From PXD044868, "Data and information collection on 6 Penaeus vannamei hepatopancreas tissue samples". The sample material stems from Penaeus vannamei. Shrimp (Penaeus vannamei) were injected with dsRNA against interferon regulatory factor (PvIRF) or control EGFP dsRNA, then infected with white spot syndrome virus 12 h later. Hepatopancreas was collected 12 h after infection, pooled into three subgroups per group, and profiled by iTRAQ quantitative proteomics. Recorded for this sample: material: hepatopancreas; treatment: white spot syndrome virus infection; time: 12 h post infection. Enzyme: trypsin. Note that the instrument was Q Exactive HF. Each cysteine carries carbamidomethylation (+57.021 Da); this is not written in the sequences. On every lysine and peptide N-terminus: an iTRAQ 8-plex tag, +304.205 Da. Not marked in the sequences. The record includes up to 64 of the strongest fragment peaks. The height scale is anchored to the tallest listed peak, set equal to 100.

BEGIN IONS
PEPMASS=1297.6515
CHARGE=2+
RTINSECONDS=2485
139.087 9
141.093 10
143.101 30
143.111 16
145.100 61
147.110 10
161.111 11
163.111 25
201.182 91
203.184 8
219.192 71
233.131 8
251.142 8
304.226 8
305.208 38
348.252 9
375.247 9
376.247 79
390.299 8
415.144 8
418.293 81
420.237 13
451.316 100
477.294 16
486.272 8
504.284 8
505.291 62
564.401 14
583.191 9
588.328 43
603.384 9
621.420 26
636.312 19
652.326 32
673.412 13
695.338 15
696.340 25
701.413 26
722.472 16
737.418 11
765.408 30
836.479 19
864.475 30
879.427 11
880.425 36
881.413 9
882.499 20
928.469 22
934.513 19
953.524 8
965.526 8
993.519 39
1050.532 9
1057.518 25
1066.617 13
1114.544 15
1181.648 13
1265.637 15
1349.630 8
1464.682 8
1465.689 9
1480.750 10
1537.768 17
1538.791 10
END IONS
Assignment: AEM[Oxidation]LYEGPSDDLACTGIK
Confidence: very high, 99%
Share of listed intensity explained: 49%
Backbone bonds with an ion: 15 of 17
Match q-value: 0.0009
Residues the ladder does not order: P8-D10
Explained peaks: 348.252 is a1, 376.247 is b1, 415.144 is internal PSDD, 451.316 is y1, 477.294 is a2, 505.291 is b2, 564.401 is y2, 588.328 is b3-64, 621.420 is y3, 652.326 is b3, 701.413 is b4-64, 722.472 is y4, 737.418 is a4, 765.408 is b4, 864.475 is y5-18, 882.499 is y5, 928.469 is b5, 953.524 is y6, 993.519 is b6-64, 1050.532 is b7-64, 1057.518 is b6, 1066.617 is y7, 1114.544 is b7, 1181.648 is y8, 1265.637 is precursor-64(2+), 1464.682 is b11-64, 1465.689 is b11-64 M+1, 1480.750 is y11, 1537.768 is y12